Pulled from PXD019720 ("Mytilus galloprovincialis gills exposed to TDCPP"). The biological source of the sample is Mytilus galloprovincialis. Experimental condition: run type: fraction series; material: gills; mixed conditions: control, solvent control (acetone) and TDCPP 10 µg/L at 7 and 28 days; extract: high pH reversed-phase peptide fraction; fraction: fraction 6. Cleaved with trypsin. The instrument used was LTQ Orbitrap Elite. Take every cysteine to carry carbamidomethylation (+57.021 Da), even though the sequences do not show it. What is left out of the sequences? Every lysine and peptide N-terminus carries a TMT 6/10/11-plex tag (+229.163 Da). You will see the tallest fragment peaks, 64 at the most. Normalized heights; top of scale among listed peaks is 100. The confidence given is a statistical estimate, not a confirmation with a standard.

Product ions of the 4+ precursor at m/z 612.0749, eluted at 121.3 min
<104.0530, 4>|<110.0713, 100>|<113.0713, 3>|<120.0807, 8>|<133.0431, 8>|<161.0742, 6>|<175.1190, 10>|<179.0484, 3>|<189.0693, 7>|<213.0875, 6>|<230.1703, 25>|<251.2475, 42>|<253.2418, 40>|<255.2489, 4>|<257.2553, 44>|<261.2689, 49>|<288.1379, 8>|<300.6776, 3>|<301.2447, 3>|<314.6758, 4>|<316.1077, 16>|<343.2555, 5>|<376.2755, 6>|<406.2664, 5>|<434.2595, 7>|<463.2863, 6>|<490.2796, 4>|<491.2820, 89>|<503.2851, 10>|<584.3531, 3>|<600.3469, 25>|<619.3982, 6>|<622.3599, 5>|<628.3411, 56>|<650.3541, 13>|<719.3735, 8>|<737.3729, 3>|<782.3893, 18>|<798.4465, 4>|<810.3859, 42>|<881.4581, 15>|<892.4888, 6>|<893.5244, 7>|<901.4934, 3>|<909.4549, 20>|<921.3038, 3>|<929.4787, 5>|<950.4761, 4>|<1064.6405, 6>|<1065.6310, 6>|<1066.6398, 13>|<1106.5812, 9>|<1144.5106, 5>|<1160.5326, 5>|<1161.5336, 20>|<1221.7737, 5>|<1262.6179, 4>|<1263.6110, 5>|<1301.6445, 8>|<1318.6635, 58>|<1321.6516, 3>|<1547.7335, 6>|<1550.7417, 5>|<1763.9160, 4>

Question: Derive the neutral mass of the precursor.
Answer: M = (m/z − 1.00728) × 4 = 2444.270 Da.

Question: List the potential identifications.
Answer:
- GFGHIGMVVPDVDKACER (confidence 0.99)

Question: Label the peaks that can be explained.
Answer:
immonium H: 110.0713
b3: 491.2820
y9: 1318.6635
b4: 628.3411
a4: 600.3469
whole tag: 230.1703
y1: 175.1190
y7: 1106.5812
GMV internal: 288.1379
y9-NH3: 1301.6445
immonium C(cam): 133.0431
immonium F: 120.0807
GM internal: 189.0693
b2: 434.2595
y5: 892.4888
PD internal: 213.0875
GM-CO internal: 161.0742
a3: 463.2863
a2: 406.2664
b7: 929.4787
immonium M: 104.0530
b6: 798.4465
b4(2+): 314.6758
a7: 901.4934